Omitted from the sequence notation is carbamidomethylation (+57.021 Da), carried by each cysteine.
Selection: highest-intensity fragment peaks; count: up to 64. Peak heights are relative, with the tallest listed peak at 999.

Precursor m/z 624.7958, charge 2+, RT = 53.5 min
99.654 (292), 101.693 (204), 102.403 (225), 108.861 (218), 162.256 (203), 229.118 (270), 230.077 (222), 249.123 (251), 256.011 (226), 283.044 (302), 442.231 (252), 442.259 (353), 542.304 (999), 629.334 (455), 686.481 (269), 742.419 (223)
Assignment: EFDDLSPAAQR 0.90
Matched intensity: 39% | Bonds covered: 3 of 10 | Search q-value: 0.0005 | Taxon: Sparus aurata
Ions assigned: {"y5": 542.304, "y6": 629.334, "a2": 249.123, "y7": 742.419}

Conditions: Sample species: Sparus aurata. The sample: material: liver; trial: hypoxia; time: 48 h. Cleavage enzyme: trypsin. Measurements were performed with Q Exactive as the instrument.